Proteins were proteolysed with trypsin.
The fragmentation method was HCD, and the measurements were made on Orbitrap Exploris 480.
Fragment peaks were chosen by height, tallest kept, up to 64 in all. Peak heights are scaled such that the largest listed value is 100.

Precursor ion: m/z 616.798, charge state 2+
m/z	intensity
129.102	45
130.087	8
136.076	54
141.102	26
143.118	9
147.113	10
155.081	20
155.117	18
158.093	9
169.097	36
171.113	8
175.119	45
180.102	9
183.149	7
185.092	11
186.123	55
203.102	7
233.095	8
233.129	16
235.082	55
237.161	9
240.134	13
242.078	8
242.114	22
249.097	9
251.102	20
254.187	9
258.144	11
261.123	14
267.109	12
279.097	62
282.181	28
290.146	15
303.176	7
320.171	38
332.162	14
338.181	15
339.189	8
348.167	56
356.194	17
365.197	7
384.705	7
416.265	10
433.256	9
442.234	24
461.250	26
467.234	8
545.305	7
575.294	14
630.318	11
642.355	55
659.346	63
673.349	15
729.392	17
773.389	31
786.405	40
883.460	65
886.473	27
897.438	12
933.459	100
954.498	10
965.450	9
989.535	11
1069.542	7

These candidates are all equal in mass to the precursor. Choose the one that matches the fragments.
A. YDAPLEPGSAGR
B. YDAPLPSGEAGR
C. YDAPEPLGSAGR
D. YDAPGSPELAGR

Best fit: D

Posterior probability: 99%
Ion assignments: 883.46 y9, 279.10 b2, 642.36 y6, 136.08 imm. Y, 175.12 y1, 786.41 y8, 442.23 y9(2+), 242.11 internal-PGS, 251.10 a2, 356.19 y7-H2O(2+), 729.39 y7, 416.27 y4, 954.50 y10, 158.09 y1-NH3, 365.20 y7(2+), 303.18 y3, 384.71 y8-H2O(2+), 545.31 y5, 1069.54 y11